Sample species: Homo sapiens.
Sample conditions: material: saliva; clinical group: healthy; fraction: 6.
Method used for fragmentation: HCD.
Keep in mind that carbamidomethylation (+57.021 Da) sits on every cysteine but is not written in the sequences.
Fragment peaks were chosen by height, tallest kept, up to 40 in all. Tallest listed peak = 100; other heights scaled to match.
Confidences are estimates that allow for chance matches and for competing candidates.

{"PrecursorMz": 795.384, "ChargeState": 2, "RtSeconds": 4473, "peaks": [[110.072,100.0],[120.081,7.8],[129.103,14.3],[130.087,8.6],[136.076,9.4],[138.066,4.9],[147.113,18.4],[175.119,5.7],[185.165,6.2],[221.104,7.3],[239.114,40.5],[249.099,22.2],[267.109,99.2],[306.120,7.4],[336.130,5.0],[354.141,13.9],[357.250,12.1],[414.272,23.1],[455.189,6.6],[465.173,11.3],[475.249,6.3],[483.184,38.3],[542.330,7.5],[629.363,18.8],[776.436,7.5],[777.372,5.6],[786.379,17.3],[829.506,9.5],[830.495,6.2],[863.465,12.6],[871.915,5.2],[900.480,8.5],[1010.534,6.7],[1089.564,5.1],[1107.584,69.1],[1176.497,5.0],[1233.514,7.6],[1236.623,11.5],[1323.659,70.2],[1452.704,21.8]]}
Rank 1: HESEPFSFSQGPLK [99%]
PTMs: none | Elemental formula: C72H104N18O23 | Calculated monoisotopic mass: 1588.7522 Da | Matched intensity: 89% | Bonds covered: 12 of 13 | Species: Homo sapiens
Peaks accounted for: 147.113 is y1; 357.250 is y3; 414.272 is y4; 542.330 is y5; 629.363 is y6; 776.436 is y7; 863.465 is y8; 1010.534 is y9; 1107.584 is y10; 1236.623 is y11; 1323.659 is y12; 1452.704 is y13; 267.109 is b2; 354.141 is b3; 483.184 is b4; 1176.497 is b10; 1233.514 is b11; 129.103 is y1-H2O; 130.087 is y1-NH3; 1089.564 is y10-H2O; 249.099 is b2-H2O; 336.130 is b3-H2O; 465.173 is b4-H2O; 239.114 is a2; 455.189 is a4; 786.379 is p-H2O++; 110.072 is imm(H); 120.081 is imm(F)